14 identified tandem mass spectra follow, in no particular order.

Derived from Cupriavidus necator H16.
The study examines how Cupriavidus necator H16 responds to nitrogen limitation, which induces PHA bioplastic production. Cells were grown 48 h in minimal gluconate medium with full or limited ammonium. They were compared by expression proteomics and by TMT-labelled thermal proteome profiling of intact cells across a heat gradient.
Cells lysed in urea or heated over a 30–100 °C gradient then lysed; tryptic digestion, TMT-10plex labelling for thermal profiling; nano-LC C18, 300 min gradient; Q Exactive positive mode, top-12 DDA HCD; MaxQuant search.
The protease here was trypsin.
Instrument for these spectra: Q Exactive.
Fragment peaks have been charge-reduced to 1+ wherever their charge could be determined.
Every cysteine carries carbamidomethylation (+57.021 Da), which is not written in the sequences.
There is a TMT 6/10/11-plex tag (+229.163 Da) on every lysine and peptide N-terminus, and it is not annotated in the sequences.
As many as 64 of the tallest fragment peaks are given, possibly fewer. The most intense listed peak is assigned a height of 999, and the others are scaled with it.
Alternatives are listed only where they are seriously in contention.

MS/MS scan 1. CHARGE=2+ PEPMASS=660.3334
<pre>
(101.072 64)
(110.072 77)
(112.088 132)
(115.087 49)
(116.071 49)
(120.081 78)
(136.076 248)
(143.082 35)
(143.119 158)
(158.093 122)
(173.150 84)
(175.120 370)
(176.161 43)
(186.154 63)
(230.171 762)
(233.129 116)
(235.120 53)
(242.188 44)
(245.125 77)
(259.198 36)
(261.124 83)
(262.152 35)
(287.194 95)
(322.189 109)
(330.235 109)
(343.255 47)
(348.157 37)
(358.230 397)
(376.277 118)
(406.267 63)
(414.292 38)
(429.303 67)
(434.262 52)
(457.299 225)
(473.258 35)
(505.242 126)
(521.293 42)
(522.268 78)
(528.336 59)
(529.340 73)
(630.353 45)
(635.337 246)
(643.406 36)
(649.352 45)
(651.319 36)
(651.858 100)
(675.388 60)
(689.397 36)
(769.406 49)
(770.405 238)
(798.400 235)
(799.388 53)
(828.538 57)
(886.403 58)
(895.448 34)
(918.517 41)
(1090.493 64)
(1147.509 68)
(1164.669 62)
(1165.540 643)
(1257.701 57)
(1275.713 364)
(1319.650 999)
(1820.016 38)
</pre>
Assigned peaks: 175.120 is y1 | 262.152 is y2 | 522.268 is y4 | 886.403 is y8 | 287.194 is b1 | 434.262 is b2 | 521.293 is b3 | 635.337 is b5 | 798.400 is b6 | 895.448 is b7 | 158.093 is y1-NH3 | 245.125 is y2-NH3 | 505.242 is y4-NH3 | 259.198 is a1 | 406.267 is a2 | 770.405 is a6 | 651.319 is parent-H2O++ | 348.157 is internal-PYS | 112.088 is imm(R-NH3) | 120.081 is imm(F) | 136.076 is imm(Y) | 230.171 is cleaved tag
Proposed peptide: GFSGGYPYSR
Estimated confidence: 99%
Molecular formula: C58[13C]4H87N14[15N]O17; Calculated monoisotopic mass: 1318.6509 Da; Precursor neutral mass: 1318.652 Da; Residues whose order the peaks leave open: none

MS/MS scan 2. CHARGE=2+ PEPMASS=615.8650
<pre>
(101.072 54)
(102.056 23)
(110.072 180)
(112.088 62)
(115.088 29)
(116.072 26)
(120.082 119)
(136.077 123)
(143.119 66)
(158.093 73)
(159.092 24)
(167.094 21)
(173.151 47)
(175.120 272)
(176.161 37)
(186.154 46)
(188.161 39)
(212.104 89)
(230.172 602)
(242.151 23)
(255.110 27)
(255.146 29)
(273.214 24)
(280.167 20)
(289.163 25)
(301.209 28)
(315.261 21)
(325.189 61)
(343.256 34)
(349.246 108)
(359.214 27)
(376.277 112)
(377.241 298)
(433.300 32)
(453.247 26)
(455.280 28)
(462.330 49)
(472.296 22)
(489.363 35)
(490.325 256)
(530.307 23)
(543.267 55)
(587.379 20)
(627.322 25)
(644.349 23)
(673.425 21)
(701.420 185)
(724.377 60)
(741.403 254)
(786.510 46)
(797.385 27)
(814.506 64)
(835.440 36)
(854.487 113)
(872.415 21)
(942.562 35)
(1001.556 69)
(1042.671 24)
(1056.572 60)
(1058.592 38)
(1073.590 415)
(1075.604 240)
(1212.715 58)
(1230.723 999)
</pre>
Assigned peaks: 175.120 is y1 | 289.163 is y2 | 530.307 is y4 | 644.349 is y5 | 741.403 is y6 | 854.487 is y7 | 377.241 is b1 | 490.325 is b2 | 587.379 is b3 | 701.420 is b4 | 814.506 is b5 | 942.562 is b6 | 158.093 is y1-NH3 | 627.322 is y5-NH3 | 724.377 is y6-NH3 | 349.246 is a1 | 462.330 is a2 | 673.425 is a4 | 786.510 is a5 | 1230.723 is parent | 325.189 is internal-LPN | 453.247 is internal-PNLQ | 101.072 is imm(Q) | 112.088 is imm(R-NH3) | 120.082 is imm(F) | 230.172 is cleaved tag
Proposed peptide: FLPNLQNR
Estimated confidence: 90%
Molecular formula: C53[13C]4H92N15[15N]O14; Calculated monoisotopic mass: 1229.7083 Da; Precursor neutral mass: 1229.715 Da; Residues whose order the peaks leave open: none

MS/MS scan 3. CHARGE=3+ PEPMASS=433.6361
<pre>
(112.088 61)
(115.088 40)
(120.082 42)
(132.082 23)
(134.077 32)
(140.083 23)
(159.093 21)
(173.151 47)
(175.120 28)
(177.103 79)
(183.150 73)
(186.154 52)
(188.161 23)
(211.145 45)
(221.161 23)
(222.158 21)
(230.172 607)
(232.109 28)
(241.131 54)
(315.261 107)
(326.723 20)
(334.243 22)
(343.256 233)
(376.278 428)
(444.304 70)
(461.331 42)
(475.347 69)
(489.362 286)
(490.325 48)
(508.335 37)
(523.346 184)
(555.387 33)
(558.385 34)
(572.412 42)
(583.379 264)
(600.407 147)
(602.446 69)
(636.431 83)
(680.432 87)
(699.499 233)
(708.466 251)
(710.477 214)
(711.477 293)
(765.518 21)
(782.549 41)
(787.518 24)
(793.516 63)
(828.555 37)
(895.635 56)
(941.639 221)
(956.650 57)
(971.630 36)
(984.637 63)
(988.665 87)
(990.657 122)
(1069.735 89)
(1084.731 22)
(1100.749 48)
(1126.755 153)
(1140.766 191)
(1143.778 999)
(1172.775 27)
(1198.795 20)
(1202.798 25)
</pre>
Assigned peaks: 376.278 is y1 | 489.362 is y2 | 602.446 is y3 | 699.499 is y4 | 956.650 is y6 | 343.256 is b1 | 444.304 is b2 | 600.407 is b3 | 583.379 is b3-NH3 | 680.432 is b4-NH3 | 793.516 is b5-NH3 | 315.261 is a1 | 572.412 is a3 | 112.088 is imm(R-NH3) | 230.172 is cleaved tag
Proposed peptide: LTRPLLK
Estimated confidence: 99%
Molecular formula: C55[13C]8H113N13[15N]2O13; Calculated monoisotopic mass: 1297.8851 Da; Precursor neutral mass: 1297.886 Da; Residues whose order the peaks leave open: none

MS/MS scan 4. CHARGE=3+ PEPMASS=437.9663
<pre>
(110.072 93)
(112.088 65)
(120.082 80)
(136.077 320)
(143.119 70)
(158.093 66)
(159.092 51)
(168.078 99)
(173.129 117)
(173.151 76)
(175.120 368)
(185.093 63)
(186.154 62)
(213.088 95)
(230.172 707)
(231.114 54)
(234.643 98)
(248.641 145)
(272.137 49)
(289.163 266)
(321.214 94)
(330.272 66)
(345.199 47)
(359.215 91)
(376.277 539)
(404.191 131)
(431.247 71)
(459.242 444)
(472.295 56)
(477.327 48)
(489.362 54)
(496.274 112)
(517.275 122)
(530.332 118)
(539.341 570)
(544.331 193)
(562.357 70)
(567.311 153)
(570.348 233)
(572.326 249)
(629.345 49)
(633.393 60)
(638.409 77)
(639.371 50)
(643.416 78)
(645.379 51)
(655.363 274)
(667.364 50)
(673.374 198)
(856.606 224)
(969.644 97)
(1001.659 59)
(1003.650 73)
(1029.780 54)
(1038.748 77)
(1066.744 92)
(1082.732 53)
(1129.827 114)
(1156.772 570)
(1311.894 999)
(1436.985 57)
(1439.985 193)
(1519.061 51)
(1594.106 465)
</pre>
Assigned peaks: 175.120 is y1 | 969.644 is y7 | 856.606 is b4 | 1066.744 is b6 | 158.093 is y1-NH3 | 1038.748 is a6 | 1311.894 is parent | 112.088 is imm(R-NH3) | 230.172 is cleaved tag
Proposed peptide: LGVKPLAR
Estimated confidence: 90%
Molecular formula: C55[13C]8H112N14[15N]2O13; Calculated monoisotopic mass: 1310.8804 Da; Precursor neutral mass: 1310.877 Da; Residues whose order the peaks leave open: G2-K4, P5-L6

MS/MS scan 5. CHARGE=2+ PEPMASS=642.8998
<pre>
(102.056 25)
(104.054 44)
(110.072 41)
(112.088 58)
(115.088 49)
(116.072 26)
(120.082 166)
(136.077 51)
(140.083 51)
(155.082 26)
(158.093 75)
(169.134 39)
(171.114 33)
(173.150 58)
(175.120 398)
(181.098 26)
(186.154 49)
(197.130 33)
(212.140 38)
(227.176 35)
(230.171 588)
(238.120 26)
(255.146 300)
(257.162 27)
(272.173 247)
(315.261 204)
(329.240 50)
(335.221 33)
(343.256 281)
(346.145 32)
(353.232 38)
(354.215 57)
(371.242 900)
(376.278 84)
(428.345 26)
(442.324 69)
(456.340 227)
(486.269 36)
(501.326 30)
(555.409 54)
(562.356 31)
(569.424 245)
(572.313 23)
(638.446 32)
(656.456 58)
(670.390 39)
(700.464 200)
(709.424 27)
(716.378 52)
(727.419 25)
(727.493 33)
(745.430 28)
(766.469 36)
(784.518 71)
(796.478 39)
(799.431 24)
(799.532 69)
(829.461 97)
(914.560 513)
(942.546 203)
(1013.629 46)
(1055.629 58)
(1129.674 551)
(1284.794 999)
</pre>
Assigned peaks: 175.120 is y1 | 272.173 is y2 | 371.242 is y3 | 486.269 is y4 | 716.378 is y6 | 829.461 is y7 | 942.546 is y8 | 343.256 is b1 | 456.340 is b2 | 569.424 is b3 | 700.464 is b4 | 799.532 is b5 | 914.560 is b6 | 1013.629 is b7 | 158.093 is y1-NH3 | 255.146 is y2-NH3 | 353.232 is y3-H2O | 354.215 is y3-NH3 | 315.261 is a1 | 428.345 is a2 | 1284.794 is parent | 169.134 is internal-VP-CO | 197.130 is internal-VP | 227.176 is internal-LL | 346.145 is internal-MVD | 104.054 is imm(M) | 112.088 is imm(R-NH3) | 230.171 is cleaved tag
Proposed peptide: ILLMVDVPR
Estimated confidence: 99%
Molecular formula: C56[13C]4H106N13[15N]O14S; Calculated monoisotopic mass: 1283.7838 Da; Precursor neutral mass: 1283.785 Da; Residues whose order the peaks leave open: none

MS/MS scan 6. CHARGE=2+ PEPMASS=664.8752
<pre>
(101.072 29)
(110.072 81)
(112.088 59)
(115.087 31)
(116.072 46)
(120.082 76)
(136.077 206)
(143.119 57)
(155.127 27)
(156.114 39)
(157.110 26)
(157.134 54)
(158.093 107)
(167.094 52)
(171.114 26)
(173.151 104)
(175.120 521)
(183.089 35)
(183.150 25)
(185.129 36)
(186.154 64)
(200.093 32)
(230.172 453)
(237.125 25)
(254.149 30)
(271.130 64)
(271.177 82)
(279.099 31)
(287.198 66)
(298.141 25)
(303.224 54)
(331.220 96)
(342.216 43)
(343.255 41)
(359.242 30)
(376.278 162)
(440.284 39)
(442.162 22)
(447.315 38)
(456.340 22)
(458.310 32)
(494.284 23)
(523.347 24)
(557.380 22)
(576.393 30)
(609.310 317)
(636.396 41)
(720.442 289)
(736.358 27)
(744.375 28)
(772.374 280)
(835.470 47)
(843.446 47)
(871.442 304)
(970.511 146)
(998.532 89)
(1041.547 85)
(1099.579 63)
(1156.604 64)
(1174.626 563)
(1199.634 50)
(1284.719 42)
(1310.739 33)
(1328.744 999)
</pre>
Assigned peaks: 175.120 is y1 | 359.242 is y3 | 458.310 is y4 | 557.380 is y5 | 720.442 is y6 | 835.470 is y7 | 998.532 is y8 | 331.220 is b1 | 494.284 is b2 | 609.310 is b3 | 772.374 is b4 | 871.442 is b5 | 970.511 is b6 | 1041.547 is b7 | 157.110 is y1-H2O | 158.093 is y1-NH3 | 271.177 is y2-NH3 | 342.216 is y3-NH3 | 303.224 is a1 | 744.375 is a4 | 843.446 is a5 | 1328.744 is parent | 143.119 is internal-VA-CO | 157.134 is internal-AL-CO | 171.114 is internal-VA | 185.129 is internal-AL | 279.099 is internal-YD | 442.162 is internal-YDY | 112.088 is imm(R-NH3) | 136.077 is imm(Y) | 230.172 is cleaved tag
Proposed peptide: TYDYVVALR
Estimated confidence: 99%
Molecular formula: C59[13C]4H98N13[15N]O17; Calculated monoisotopic mass: 1327.7339 Da; Precursor neutral mass: 1327.736 Da; Residues whose order the peaks leave open: none

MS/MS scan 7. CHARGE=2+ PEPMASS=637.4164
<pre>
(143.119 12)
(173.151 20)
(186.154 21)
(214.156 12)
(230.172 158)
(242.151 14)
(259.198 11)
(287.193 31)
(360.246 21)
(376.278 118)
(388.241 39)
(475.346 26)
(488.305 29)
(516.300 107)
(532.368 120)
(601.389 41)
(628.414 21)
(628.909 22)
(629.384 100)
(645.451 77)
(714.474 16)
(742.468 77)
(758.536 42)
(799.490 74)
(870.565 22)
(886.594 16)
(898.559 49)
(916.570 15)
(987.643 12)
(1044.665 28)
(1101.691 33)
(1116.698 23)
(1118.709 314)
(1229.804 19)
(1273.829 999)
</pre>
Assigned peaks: 376.278 is y1 | 475.346 is y2 | 532.368 is y3 | 645.451 is y4 | 758.536 is y5 | 886.594 is y6 | 987.643 is y7 | 287.193 is b1 | 388.241 is b2 | 516.300 is b3 | 629.384 is b4 | 742.468 is b5 | 799.490 is b6 | 898.559 is b7 | 259.198 is a1 | 360.246 is a2 | 488.305 is a3 | 601.389 is a4 | 714.474 is a5 | 870.565 is a7 | 628.414 is parent-H2O++ | 628.909 is parent-NH3++ | 1273.829 is parent | 230.172 is cleaved tag
Proposed peptide: GTQLLGVK
Estimated confidence: 99%
Molecular formula: C52[13C]8H106N12[15N]2O15; Calculated monoisotopic mass: 1272.8171 Da; Precursor neutral mass: 1272.818 Da; Residues whose order the peaks leave open: none

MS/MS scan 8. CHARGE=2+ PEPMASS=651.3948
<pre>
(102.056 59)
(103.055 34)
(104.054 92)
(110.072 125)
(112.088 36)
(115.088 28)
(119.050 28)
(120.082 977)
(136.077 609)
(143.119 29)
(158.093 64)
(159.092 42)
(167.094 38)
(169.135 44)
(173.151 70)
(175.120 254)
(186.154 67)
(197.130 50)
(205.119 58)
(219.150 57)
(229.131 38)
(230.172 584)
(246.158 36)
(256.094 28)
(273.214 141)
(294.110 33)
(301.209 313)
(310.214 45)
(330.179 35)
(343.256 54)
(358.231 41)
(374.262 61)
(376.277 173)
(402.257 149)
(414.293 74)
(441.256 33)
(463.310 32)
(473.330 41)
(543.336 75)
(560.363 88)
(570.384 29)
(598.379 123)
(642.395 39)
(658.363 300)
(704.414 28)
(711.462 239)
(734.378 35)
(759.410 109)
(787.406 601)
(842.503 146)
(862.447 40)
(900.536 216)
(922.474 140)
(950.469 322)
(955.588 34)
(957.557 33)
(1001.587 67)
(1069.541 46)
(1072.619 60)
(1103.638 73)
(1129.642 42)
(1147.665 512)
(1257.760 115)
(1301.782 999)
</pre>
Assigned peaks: 175.120 is y1 | 246.158 is y2 | 704.414 is y6 | 900.536 is y8 | 1001.587 is y9 | 301.209 is b1 | 402.257 is b2 | 598.379 is b4 | 711.462 is b5 | 842.503 is b6 | 955.588 is b7 | 158.093 is y1-NH3 | 229.131 is y2-NH3 | 330.179 is y3-NH3 | 273.214 is a1 | 374.262 is a2 | 570.384 is a4 | 642.395 is parent-H2O++ | 1301.782 is parent | 310.214 is internal-PVL | 441.256 is internal-PVLM | 104.054 is imm(M) | 112.088 is imm(R-NH3) | 230.172 is cleaved tag
Proposed peptide: ATPVLMLTAR
Estimated confidence: 99%
Molecular formula: C55[13C]4H105N14[15N]O15S; Calculated monoisotopic mass: 1300.7740 Da; Precursor neutral mass: 1300.775 Da; Residues whose order the peaks leave open: P3-V4

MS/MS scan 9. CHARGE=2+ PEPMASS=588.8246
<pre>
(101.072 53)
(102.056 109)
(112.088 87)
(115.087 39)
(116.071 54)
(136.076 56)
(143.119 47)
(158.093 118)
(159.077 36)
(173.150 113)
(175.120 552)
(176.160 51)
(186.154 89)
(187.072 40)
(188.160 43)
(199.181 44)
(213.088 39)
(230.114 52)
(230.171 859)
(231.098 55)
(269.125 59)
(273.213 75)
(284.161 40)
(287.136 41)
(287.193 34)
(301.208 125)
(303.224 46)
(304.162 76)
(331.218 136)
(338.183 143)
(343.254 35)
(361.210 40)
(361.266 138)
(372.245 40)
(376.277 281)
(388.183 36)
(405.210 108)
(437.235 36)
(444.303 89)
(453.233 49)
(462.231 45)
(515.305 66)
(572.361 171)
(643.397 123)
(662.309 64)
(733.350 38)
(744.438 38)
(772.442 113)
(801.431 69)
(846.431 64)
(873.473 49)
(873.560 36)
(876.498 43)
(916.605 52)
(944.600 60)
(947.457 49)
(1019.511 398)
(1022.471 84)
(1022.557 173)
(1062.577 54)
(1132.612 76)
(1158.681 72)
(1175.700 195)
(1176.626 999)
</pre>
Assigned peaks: 175.120 is y1 | 304.162 is y2 | 405.210 is y3 | 733.350 is y6 | 846.431 is y7 | 331.218 is b1 | 444.303 is b2 | 572.361 is b3 | 643.397 is b4 | 772.442 is b5 | 158.093 is y1-NH3 | 287.136 is y2-NH3 | 388.183 is y3-NH3 | 303.224 is a1 | 101.072 is imm(Q) | 102.056 is imm(E) | 112.088 is imm(R-NH3) | 230.171 is cleaved tag
Proposed peptide: TLQAETER
Estimated confidence: 99%
Molecular formula: C46[13C]4H86N13[15N]O18; Calculated monoisotopic mass: 1175.6349 Da; Precursor neutral mass: 1175.635 Da; Residues whose order the peaks leave open: none

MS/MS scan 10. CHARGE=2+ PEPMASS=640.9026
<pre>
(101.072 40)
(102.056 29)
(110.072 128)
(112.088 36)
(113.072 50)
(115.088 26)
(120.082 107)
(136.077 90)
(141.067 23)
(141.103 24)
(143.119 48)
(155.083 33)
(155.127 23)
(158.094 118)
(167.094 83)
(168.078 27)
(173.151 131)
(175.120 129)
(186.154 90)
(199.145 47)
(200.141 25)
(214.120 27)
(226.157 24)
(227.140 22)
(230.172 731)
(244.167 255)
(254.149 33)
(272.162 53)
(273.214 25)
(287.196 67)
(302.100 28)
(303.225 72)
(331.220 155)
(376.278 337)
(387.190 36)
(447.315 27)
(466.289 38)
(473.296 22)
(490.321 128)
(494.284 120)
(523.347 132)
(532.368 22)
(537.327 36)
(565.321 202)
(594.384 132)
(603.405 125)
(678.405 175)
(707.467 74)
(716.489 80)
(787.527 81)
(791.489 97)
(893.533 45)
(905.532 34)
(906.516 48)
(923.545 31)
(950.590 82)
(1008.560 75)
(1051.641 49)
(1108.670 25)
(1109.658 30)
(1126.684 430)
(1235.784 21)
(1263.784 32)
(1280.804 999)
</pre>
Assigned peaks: 376.278 is y1 | 490.321 is y2 | 603.405 is y3 | 716.489 is y4 | 787.527 is y5 | 950.590 is y6 | 331.220 is b1 | 494.284 is b2 | 565.321 is b3 | 678.405 is b4 | 791.489 is b5 | 905.532 is b6 | 473.296 is y2-NH3 | 303.225 is a1 | 466.289 is a2 | 537.327 is a3 | 1280.804 is parent | 136.077 is imm(Y) | 230.172 is cleaved tag
Proposed peptide: TYALLNK
Estimated confidence: 99%
Molecular formula: C54[13C]8H103N11[15N]2O15; Calculated monoisotopic mass: 1279.7906 Da; Precursor neutral mass: 1279.791 Da; Residues whose order the peaks leave open: none

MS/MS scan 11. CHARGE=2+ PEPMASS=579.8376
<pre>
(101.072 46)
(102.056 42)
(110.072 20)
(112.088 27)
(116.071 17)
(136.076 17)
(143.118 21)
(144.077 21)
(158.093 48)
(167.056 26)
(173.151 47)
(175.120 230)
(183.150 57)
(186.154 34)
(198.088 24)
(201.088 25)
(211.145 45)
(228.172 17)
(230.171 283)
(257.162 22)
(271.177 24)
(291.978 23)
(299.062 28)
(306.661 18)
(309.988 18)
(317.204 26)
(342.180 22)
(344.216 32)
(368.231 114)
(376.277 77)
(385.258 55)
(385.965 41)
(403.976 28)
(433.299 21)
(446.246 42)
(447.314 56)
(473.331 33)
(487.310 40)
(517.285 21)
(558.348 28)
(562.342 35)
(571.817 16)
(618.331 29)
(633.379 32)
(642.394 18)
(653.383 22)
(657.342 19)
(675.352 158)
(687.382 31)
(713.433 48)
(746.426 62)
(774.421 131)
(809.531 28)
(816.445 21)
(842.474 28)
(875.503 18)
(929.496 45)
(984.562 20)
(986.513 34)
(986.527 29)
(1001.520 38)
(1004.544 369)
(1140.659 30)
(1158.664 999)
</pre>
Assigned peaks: 175.120 is y1 | 385.258 is y3 | 271.177 is y5++ | 642.394 is y6 | 713.433 is y7 | 842.474 is y8 | 317.204 is b1 | 446.246 is b2 | 517.285 is b3 | 618.331 is b4 | 675.352 is b5 | 774.421 is b6 | 984.562 is b8 | 158.093 is y1-NH3 | 368.231 is y3-NH3 | 657.342 is b5-H2O | 746.426 is a6 | 102.056 is imm(E) | 112.088 is imm(R-NH3) | 230.171 is cleaved tag
Proposed peptide: SEATGVPLR
Estimated confidence: 99%
Molecular formula: C47[13C]4H88N13[15N]O16; Calculated monoisotopic mass: 1157.6607 Da; Precursor neutral mass: 1157.661 Da; Residues whose order the peaks leave open: P7-L8

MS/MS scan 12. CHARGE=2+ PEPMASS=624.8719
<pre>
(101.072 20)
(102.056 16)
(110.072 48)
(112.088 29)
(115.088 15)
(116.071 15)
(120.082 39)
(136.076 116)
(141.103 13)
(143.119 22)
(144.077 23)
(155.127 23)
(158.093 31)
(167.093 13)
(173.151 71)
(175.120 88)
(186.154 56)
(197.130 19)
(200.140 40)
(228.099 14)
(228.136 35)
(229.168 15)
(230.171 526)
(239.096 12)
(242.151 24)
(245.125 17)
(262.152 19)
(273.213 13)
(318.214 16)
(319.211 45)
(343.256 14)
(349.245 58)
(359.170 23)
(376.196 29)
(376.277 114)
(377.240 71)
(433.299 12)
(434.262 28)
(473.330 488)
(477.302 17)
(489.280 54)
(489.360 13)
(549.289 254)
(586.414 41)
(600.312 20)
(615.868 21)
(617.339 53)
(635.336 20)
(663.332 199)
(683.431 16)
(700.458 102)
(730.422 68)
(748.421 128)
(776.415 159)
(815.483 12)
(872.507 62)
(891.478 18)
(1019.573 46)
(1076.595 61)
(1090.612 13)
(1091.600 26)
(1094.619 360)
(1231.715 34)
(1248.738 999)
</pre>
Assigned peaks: 376.277 is y1 | 473.330 is y2 | 586.414 is y3 | 700.458 is y4 | 815.483 is y5 | 872.507 is y6 | 377.240 is b1 | 434.262 is b2 | 549.289 is b3 | 663.332 is b4 | 776.415 is b5 | 683.431 is y4-NH3 | 349.245 is a1 | 635.336 is a4 | 748.421 is a5 | 615.868 is parent-H2O++ | 1248.738 is parent | 120.082 is imm(F) | 230.171 is cleaved tag
Proposed peptide: FGDNLPK
Estimated confidence: 99%
Molecular formula: C52[13C]8H95N11[15N]2O15; Calculated monoisotopic mass: 1247.7280 Da; Precursor neutral mass: 1247.729 Da; Residues whose order the peaks leave open: none

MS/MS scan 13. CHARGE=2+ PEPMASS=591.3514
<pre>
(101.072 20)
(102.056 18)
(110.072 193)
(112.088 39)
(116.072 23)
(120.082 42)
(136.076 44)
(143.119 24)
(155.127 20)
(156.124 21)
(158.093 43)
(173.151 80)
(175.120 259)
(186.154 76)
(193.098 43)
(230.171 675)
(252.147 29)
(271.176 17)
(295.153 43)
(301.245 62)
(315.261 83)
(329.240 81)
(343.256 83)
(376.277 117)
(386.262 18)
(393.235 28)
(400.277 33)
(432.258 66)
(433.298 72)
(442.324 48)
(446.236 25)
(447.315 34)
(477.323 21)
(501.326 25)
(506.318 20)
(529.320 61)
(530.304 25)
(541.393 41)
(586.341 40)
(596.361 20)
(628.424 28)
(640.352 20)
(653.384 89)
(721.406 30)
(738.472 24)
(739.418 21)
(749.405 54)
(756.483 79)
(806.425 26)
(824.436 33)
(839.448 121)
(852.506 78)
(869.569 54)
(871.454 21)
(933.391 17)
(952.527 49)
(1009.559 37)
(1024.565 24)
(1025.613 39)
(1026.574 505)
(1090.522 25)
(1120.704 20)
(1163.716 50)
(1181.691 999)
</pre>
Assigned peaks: 376.277 is y1 | 433.298 is y2 | 596.361 is y3 | 653.384 is y4 | 839.448 is y6 | 343.256 is b1 | 400.277 is b2 | 529.320 is b3 | 586.341 is b4 | 749.405 is b5 | 806.425 is b6 | 315.261 is a1 | 501.326 is a3 | 721.406 is a5 | 1181.691 is parent | 102.056 is imm(E) | 136.076 is imm(Y) | 230.171 is cleaved tag
Proposed peptide: LGEGYGK
Estimated confidence: 99%
Molecular formula: C48[13C]8H90N10[15N]2O15; Calculated monoisotopic mass: 1180.6858 Da; Precursor neutral mass: 1180.688 Da; Residues whose order the peaks leave open: none

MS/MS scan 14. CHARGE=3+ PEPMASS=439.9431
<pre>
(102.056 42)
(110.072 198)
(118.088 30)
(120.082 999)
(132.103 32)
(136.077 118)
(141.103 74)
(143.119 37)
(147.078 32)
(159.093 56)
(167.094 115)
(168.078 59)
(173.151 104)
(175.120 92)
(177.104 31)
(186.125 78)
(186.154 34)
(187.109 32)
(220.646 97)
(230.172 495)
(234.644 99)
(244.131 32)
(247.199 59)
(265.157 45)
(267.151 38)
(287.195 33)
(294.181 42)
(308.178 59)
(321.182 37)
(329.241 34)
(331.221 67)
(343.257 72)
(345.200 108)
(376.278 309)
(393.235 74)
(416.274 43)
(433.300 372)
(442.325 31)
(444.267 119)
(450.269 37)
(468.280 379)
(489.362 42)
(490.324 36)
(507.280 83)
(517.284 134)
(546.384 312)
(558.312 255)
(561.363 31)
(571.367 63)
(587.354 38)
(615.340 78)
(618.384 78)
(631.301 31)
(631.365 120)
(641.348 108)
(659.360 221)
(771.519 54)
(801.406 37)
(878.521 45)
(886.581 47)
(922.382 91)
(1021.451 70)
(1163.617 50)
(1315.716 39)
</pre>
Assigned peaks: 376.278 is y1 | 433.300 is y2 | 546.384 is y3 | 345.200 is b1 | 444.267 is b2 | 558.312 is b3 | 659.360 is b4 | 641.348 is b4-H2O | 416.274 is a2 | 631.365 is a4 | 230.172 is cleaved tag
Proposed peptide: DVNTIIGK
Estimated confidence: 99%
Molecular formula: C53[13C]8H106N12[15N]2O17; Calculated monoisotopic mass: 1316.8069 Da; Precursor neutral mass: 1316.807 Da; Residues whose order the peaks leave open: none